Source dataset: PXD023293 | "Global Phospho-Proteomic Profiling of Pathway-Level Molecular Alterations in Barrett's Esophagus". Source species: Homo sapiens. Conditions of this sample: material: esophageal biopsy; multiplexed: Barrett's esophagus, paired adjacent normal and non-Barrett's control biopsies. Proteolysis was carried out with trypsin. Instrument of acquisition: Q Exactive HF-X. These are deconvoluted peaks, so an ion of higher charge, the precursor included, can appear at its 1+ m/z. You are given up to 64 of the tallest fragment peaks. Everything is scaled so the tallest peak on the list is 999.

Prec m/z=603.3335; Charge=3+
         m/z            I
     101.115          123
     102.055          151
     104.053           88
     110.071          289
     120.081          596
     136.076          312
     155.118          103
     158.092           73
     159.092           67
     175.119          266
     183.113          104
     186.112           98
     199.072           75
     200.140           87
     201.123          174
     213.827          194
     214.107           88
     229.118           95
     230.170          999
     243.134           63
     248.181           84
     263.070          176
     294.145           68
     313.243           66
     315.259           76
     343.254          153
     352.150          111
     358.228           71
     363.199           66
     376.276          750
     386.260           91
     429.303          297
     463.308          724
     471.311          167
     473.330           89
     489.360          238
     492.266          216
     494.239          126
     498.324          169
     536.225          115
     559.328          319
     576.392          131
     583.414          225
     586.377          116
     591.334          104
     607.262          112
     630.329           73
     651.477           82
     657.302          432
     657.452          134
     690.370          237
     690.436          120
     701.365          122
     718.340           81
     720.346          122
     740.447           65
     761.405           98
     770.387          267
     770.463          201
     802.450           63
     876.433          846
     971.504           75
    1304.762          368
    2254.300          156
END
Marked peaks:
- E immonium, 102.055
- M immonium, 104.053
- tag ion, 230.170
- a1, 315.259
- b1, 343.254
- y1, 376.276
- y2, 463.308
- b3, 559.328
- y3, 576.392
- b4, 690.370
- y4, 690.436
- b5, 761.405
- y5-NH3, 802.450
- b6, 876.433
- b7-H2O, 971.504
Interpretation: (tmt)-LSEMADLENLSK(tmt)
Assignment confidence: 99%
Modified residues: a TMT 6/10/11-plex tag on the N-terminus and a TMT 6/10/11-plex tag on K12; Elemental formula: C72[13C]8H136N16[15N]2O26S; Calculated mass: 1806.9803 Da; Error: -0.9 ppm; Protein: ABC-type organic anion transporter ABCA8 (ABCA8, O94911); Position in protein: 547-558; Protein's organism: Homo sapiens; Observed mass: 1806.979 Da